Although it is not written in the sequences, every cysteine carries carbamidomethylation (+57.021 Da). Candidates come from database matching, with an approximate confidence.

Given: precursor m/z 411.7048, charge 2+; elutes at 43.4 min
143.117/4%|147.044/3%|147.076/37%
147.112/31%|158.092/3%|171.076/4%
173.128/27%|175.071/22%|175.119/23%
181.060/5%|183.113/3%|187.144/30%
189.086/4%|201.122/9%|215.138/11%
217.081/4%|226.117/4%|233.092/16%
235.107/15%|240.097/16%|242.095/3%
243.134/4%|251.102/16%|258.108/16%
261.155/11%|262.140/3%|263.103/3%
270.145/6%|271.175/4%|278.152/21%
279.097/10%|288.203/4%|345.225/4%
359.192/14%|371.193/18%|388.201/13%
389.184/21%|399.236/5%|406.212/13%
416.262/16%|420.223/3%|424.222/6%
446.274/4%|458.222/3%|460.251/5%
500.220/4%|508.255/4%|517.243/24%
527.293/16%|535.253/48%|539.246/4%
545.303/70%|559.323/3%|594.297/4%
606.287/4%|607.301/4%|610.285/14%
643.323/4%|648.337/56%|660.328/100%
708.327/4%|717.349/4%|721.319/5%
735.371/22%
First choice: SSLEQMK [very strong]
Elemental formula: C33H59N9O13S
Theoretical neutral mass: 821.3953 Da
Error: -0.3 ppm
Neutral mass: 821.395 Da
Residues the ladder does not order: none
Fragment assignments: a(2) (147.076) | y(1) (147.112) | b(2) (175.071) | b(3)-H2O (270.145) | y(2) (278.152) | int(LEQ) (371.193) | y(3)-H2O (388.201) | y(3)-NH3 (389.184) | y(3) (406.212) | int(SLEQ) (458.222) | y(4)-H2O (517.243) | y(4) (535.253) | y(5) (648.337) | y(6) (735.371)

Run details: Sample conditions: organism: Bdellovibrio bacteriovorus; material: cells; extract: whole cell extract; method: Q Exactive, HCD, 120 min gradient. Enzymatic digestion was performed using trypsin. Tandem mass spectra were obtained by HCD.